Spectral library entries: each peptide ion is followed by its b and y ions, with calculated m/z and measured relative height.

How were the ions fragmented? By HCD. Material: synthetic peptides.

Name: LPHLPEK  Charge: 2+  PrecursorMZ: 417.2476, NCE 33
147.113 26 y1
211.144 12 b2
276.155 3 y2
312.179 61 y5^2+
344.195 1 b6^2+
348.203 20 b3
360.706 100 y6^2+
373.208 51 y3
461.287 5 b4
486.292 25 y4
623.351 19 y5
687.382 2 b6
720.404 14 y6

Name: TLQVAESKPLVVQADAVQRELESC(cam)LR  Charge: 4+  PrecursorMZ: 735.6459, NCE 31
175.119 4 y1
215.139 41 b2
288.203 1 y2
343.198 49 b3
442.266 14 b4
448.234 1 y3
513.303 4 b5
531.772 1 y8^2+
535.266 9 y4
558.946 1 y14^3+
583.843 1 b11^2+
591.969 1 y15^3+
595.801 4 y9^2+
642.346 3 b6
645.335 6 y10^2+
664.308 3 y5
680.854 36 y11^2+
695.037 13 y18^3+
729.378 2 b7
737.735 8 y19^3+
738.367 29 y12^2+
766.746 10 y20^3+
773.886 50 y13^2+
777.392 2 y6
809.760 10 y21^3+
833.439 59 y22^3+
837.915 59 y14^2+
857.473 2 b8
866.462 44 y23^3+
887.449 46 y15^2+
906.435 2 y7
909.148 27 y24^3+
936.983 14 y16^2+
993.525 6 y17^2+
1042.052 100 y18^2+
1067.609 2 b10
1106.099 3 y19^2+
1149.615 6 y20^2+
1166.678 4 b11
1214.137 3 y21^2+
1249.655 5 y22^2+
1265.746 2 b12

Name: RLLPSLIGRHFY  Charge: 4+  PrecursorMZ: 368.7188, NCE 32
182.081 13 y1
270.192 100 b2
329.150 7 y2
383.277 45 b3
396.711 10 y6^2+
453.253 6 y7^2+
466.208 8 y3
496.769 4 y8^2+
545.296 3 y9^2+
679.331 35 y5
792.415 29 y6
905.499 9 y7
992.531 14 y8

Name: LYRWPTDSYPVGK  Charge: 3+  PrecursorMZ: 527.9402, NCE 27
147.113 5 y1
200.631 11 y4^2+
204.134 27 y2
217.132 1 b3^2+
277.155 8 b2
282.163 3 y5^2+
303.203 6 y3
310.171 9 b4^2+
325.679 1 y6^2+
358.698 18 b5^2+
383.193 2 y7^2+
400.255 94 y4
409.221 20 b6^2+
433.256 11 b3
466.735 14 b7^2+
482.243 10 y9^2+
510.251 13 b8^2+
563.319 17 y5
591.783 5 b9^2+
619.335 22 b4
640.309 2 b10^2+
650.351 35 y6
653.333 67 y11^2+
689.843 1 b11^2+
718.354 1 b12^2+
734.865 100 y12^2+
765.378 52 y7
817.436 6 b6
866.425 16 y8
932.462 8 b7
963.478 4 y9
1019.495 12 b8
1149.557 1 y10
1182.558 5 b9

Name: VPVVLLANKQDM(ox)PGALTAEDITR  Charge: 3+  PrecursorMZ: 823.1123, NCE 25
175.119 5 y1
197.128 57 b2
276.167 5 y2
296.197 81 b3
389.251 12 y3
395.265 50 b4
459.748 2 y8^2+
504.278 7 y4
508.349 44 b5
572.304 98 y11^2+
589.351 13 b11^2+
621.433 28 b6
633.320 13 y5
645.822 15 y12^2+
662.868 34 b12^2+
692.471 16 b7
704.357 36 y6
711.395 2 b13^2+
739.905 12 b14^2+
775.424 35 b15^2+
805.405 86 y7
831.412 12 y15^2+
831.966 22 b16^2+
882.490 8 b17^2+
888.433 46 y16^2+
918.489 53 y8
923.952 100 y17^2+
980.494 98 y18^2+
989.526 21 y9
1037.036 95 y19^2+
1046.548 23 y10
1062.667 4 b10
1086.570 69 y20^2+
1136.104 43 y21^2+
1143.600 70 y11
1177.694 8 b11
1184.631 7 y22^2+
1290.636 6 y12
1324.729 26 b12
1405.663 4 y13
1533.721 3 y14

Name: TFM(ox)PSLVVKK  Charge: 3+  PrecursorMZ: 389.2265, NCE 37
147.113 63 y1
187.642 3 y3^2+
237.176 5 y4^2+
249.123 26 b2
275.208 100 y2
293.718 1 y5^2+
337.234 1 y6^2+
374.276 61 y3
385.760 14 y7^2+
396.159 23 b3
473.345 34 y4
493.212 1 b4
580.244 1 b5
586.429 12 y5
673.461 18 y6
770.513 13 y7

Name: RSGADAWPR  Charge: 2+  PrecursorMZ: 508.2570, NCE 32
175.119 30 y1
244.140 2 b2
272.172 13 y2
372.199 3 b4
372.675 1 b7^2+
421.201 1 b8^2+
458.251 4 y3
487.226 88 b5
529.288 100 y4
558.263 20 b6
644.315 3 y5
715.352 1 y6
744.342 33 b7
772.374 9 y7
841.395 9 b8
859.406 24 y8

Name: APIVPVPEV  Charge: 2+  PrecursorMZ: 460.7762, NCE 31
118.086 76 y1
169.097 25 b2
282.181 61 b3
344.182 93 y3
381.250 93 b4
478.302 50 b5
577.371 100 b6
803.466 13 b8

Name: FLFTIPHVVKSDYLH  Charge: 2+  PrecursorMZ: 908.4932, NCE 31
156.077 100 y1
261.160 42 b2
269.161 12 y2
408.228 11 b3
509.276 19 b4
597.817 26 y10^2+
762.378 6 y6
778.417 8 y13^2+
861.446 11 y7
960.515 8 y8
1194.627 64 y10

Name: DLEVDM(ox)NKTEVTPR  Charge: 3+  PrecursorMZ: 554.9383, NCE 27
175.119 1 y1
187.113 1 y3^2+
229.118 29 b2
236.648 1 y4^2+
272.172 4 y2
358.161 14 b3
373.219 7 y3
415.740 1 y7^2+
457.229 2 b4
472.288 9 y4
472.762 2 y8^2+
546.279 8 y9^2+
601.330 7 y5
603.793 37 y10^2+
653.327 60 y11^2+
696.322 1 b12^2+
702.378 10 y6
717.848 100 y12^2+
774.390 1 y13^2+
830.473 2 y7
944.516 2 y8
1062.477 1 b9
1191.520 1 b10
1206.578 1 y10

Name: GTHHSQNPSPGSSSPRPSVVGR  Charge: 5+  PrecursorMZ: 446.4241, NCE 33
159.076 6 b2
175.119 16 y1
232.140 10 y2
289.843 4 y8^3+
296.135 5 b3
307.685 3 y6^2+
316.142 5 b9^3+
324.646 12 b6^2+
331.209 17 y3
381.668 99 b7^2+
428.234 17 y13^3+
430.194 27 b8^2+
433.194 6 b4
434.262 100 y8^2+
473.710 34 b9^2+
477.778 50 y9^2+
520.226 5 b5
521.294 57 y10^2+
550.747 6 b11^2+
564.810 39 y11^2+
593.320 74 y12^2+
614.362 31 y6
641.847 74 y13^2+
648.285 9 b6
762.328 31 b7
946.413 6 b9

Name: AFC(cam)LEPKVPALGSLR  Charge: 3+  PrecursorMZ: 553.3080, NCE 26
175.119 1 y1
219.113 14 b2
273.174 4 y5^2+
288.203 1 y2
357.219 49 y7^2+
375.235 3 y3
379.143 19 b3
406.753 3 y8^2+
423.713 1 b7^2+
432.257 30 y4
470.801 1 y9^2+
473.247 2 b8^2+
492.228 3 b4
519.327 40 y10^2+
521.773 2 b9^2+
545.341 20 y5
557.292 2 b10^2+
583.848 7 y11^2+
613.834 1 b11^2+
616.378 12 y6
621.270 8 b5
640.390 33 y12^2+
713.430 58 y7
718.323 1 b6
720.406 100 y13^2+
793.940 6 y14^2+
812.499 7 y8
846.418 3 b7
940.594 1 y9
945.486 18 b8
1037.647 7 y10
1113.576 6 b10
1166.689 1 y11

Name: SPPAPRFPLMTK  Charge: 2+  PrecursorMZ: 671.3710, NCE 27
147.113 39 y1
185.092 42 b2
248.160 50 y2
282.145 9 b3
353.182 16 b4
379.201 15 y3
482.274 7 b9^2+
547.794 11 b10^2+
579.329 69 y10^2+
598.318 15 b11^2+
606.336 10 b6
627.855 55 y11^2+
753.404 6 b7
963.541 26 b9
989.560 23 y8
1060.597 8 y9
1094.582 53 b10
1157.650 100 y10
1195.629 29 b11